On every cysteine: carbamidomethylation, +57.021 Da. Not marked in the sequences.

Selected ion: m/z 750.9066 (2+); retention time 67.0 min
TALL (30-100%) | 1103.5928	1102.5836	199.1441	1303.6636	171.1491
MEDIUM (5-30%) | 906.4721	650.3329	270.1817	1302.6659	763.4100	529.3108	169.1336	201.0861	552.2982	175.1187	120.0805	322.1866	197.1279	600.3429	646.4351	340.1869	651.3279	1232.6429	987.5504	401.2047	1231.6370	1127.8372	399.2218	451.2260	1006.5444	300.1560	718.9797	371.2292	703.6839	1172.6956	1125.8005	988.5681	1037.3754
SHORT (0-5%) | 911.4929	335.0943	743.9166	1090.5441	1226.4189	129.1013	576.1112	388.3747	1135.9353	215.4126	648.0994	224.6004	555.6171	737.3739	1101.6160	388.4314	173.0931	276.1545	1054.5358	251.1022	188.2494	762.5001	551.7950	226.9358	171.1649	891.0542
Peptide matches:
* VVAETKEGARPESK	0.60
Observed mass: 1499.799 Da
Fragment annotation: 129.10 = y1-H2O; 171.15 = a2; 199.14 = b2; 270.18 = b3; 300.16 = int. VAE; 371.23 = a4; 399.22 = b4; 401.20 = int. VAET; 551.80 = y10++; 1102.58 = y10; 1103.59 = y10 13C; 1231.64 = y11; 1232.64 = y11 13C; 1302.67 = y12

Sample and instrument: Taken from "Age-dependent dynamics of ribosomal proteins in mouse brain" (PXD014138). The sample was obtained from Mus musculus. Cleaved with trypsin. The instrument used was Orbitrap Fusion.